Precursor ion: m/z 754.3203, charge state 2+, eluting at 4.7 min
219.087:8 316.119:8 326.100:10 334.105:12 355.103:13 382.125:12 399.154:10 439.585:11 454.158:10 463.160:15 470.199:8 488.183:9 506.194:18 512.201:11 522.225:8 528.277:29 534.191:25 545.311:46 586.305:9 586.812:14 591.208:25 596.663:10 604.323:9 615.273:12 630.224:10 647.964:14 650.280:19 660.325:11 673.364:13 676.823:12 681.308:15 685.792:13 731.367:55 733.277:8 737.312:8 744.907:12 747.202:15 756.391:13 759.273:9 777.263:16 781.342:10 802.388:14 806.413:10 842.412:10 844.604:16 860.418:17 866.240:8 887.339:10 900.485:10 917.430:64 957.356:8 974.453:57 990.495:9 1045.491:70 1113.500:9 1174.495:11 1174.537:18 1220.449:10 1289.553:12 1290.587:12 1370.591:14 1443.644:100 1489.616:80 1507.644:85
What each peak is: y4 (545.311), y5 +D (660.325), y6 +A (731.367), y7 +E (860.418), y8 +G (917.430), y9 +G (974.453), y10 +A (1045.491), y11 +E (1174.537), y12 +D (1289.553), b3 +M(+15.99)AD (334.105), b5 +EA (534.191), b6 +G (591.208), b8 +GE (777.263), b12 (1220.449), y4-17 (528.277), y7-18 (842.412), b4-64 (399.154), b7-18 (630.224), b8-18 (759.273), a5 (506.194)
ID: M(+15.99)ADEAGGEADQELR
Confidence: 0.99
Alternatives: none found
Share of listed intensity explained: 42%; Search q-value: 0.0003; Neutral mass: 1506.626 Da

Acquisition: Proteins were subjected to digestion with trypsin.